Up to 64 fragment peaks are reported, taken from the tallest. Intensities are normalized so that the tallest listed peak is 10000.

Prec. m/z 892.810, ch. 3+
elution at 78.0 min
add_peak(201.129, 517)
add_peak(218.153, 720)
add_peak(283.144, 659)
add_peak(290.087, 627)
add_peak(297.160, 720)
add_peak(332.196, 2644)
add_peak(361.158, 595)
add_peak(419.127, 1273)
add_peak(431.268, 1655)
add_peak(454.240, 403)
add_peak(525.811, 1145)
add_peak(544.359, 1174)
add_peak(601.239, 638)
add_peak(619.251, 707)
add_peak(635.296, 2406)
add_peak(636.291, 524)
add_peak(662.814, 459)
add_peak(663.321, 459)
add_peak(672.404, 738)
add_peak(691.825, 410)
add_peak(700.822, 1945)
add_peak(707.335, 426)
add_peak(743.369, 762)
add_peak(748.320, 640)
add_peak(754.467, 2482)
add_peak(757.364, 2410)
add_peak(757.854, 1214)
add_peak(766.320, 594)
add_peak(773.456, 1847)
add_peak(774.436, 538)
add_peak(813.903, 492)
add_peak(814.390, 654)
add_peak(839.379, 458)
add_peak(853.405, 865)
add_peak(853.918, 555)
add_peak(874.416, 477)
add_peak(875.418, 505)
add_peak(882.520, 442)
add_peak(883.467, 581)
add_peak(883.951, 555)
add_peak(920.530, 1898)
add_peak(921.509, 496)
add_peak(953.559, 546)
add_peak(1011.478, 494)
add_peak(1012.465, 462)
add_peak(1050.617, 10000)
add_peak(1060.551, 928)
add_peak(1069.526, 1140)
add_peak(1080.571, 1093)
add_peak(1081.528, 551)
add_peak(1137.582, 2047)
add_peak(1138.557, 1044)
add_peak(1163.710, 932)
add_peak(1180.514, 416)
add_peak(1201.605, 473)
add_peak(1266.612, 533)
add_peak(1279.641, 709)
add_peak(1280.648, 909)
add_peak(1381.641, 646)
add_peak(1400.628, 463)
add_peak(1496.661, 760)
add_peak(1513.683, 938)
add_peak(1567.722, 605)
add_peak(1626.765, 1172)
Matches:
1. KIEAAHC[Carbamidomethyl]LAC[Carbamidomethyl]DMLIPAQPQLLQR - strong
Calculated mass: 2675.3710 Da; Cleavages seen: 7 of 22; Protein match: A-kinase anchor protein 8 (AKAP8, O43823); Measured neutral mass: 2675.408 Da; Residues whose order the peaks leave open: K1-D11, P18-R23
Peak identities:
754.467 → y6
882.520 → y7
953.559 → y8
1050.617 → y9
525.811 → y9(2+)
1163.710 → y10
635.296 → b11(2+)
1400.628 → b12
700.822 → b12(2+)
1513.683 → b13
757.364 → b13(2+)
1626.765 → b14
813.903 → b14(2+)
691.825 → b12-18(2+)
1496.661 → b13-17
853.405 → b15-18(2+)
853.918 → b15-17(2+)
297.160 → int(PAQ)

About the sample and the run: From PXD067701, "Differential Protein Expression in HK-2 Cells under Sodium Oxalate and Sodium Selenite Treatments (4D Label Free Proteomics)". The sample comes from Homo sapiens. Recorded for this sample: strain: HK-2; material: cells; treatment: sodium oxalate. The digestion used trypsin. Setup: Q Exactive, HCD.